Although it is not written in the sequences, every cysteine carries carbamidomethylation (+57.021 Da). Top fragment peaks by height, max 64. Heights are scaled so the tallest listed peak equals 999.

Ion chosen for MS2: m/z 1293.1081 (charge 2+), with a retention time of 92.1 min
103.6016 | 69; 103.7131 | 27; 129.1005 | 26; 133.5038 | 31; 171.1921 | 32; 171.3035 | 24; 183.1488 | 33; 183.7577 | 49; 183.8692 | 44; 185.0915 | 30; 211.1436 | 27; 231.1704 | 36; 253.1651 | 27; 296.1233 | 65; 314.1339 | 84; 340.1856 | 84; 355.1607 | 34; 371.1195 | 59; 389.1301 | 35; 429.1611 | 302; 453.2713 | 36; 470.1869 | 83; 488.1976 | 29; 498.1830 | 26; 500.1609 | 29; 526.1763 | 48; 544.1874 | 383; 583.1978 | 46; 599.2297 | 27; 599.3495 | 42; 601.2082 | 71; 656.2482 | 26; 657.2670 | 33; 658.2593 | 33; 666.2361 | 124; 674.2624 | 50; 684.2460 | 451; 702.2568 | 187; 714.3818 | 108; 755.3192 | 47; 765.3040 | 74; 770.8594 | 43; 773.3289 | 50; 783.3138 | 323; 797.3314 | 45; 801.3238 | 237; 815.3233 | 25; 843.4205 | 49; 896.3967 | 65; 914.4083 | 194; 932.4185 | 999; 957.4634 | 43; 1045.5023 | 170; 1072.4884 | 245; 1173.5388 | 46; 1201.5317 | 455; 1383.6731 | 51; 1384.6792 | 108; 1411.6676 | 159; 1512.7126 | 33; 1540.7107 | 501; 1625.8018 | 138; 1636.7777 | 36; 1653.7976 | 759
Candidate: IRVTEDENDEPIEIPSEDDGTVL
Reliability: fairly high
Elemental formula: C108H173N27O46; Calculated monoisotopic mass: 2584.2028 Da; Error: -0.4 ppm; Bonds covered: 10 of 22; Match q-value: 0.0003; Protein: TAR DNA-binding protein 43 (TARDBP, Q13148); Location: 5-27; Residues whose order the peaks leave open: I1-E5, P11-I12, P15-T21, V22-L23
Peak identities: 231.1704 (y2), 932.4185 (y9), 1045.5023 (y10), 1384.6792 (y13), 599.3495 (b5), 714.3818 (b6), 843.4205 (b7), 957.4634 (b8), 1072.4884 (b9), 1201.5317 (b10), 1411.6676 (b12), 1540.7107 (b13), 770.8594 (b13^2), 1653.7976 (b14), 914.4083 (y9-H2O), 253.1651 (b2-NH3), 1636.7777 (b14-NH3), 1173.5388 (a10), 1383.6731 (a12), 1512.7126 (a13), 1625.8018 (a14), 183.1488 (internal PI-CO), 185.0915 (internal PS), 211.1436 (internal PI), 296.1233 (internal PSE-H2O), 314.1339 (internal PSE), 340.1856 (internal EPI), 389.1301 (internal DDGT), 429.1611 (internal PSED), 453.2713 (internal PIEI), 544.1874 (internal PSEDD), 601.2082 (internal PSEDDG)

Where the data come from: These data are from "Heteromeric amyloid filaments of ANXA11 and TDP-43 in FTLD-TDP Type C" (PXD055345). The sample comes from Homo sapiens. Experimental condition: material: prefrontal cortex, sarkosyl-insoluble filament extract; clinical group: FTLD-TDP type C; extract: sarkosyl-insoluble, chymotrypsin digest; fraction: 1. Digestion protease: chymotrypsin. Setup: Q Exactive Plus, HCD.